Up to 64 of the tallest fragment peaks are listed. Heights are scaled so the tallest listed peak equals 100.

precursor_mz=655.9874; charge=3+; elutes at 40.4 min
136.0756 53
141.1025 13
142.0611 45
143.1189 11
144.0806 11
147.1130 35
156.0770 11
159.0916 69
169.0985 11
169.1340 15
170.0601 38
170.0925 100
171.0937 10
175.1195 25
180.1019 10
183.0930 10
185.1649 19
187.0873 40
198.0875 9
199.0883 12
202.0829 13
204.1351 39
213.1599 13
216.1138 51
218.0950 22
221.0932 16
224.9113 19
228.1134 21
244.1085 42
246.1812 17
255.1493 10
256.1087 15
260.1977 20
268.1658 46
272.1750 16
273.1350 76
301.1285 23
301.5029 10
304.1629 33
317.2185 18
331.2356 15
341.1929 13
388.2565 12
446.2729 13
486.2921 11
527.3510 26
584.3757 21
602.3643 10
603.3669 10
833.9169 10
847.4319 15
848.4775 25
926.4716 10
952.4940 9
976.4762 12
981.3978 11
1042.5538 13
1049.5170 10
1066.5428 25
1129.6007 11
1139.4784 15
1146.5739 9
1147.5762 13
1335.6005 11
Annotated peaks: y1+ 147.11, y2+ 260.20, y3+ 331.24, y5+ 527.35, y8+ 848.48, y10+ 1042.55, y11+ 1129.60, y17++ 926.47, b2+ 301.13, b9+ 981.40, a2+ 273.14, int(APV) 268.17, imm Y 136.08, imm W 159.09
Sequences that fit: {"[+57.0215]-GWASNTYSGHYSAPVALK": "more likely than not"}
Neutral mass: 1964.940 Da

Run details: Material from Streptomyces peucetius subsp. caesius was analysed. The sample was digested using trypsin. Acquisition details: instrument Q Exactive HF, fragmentation HCD.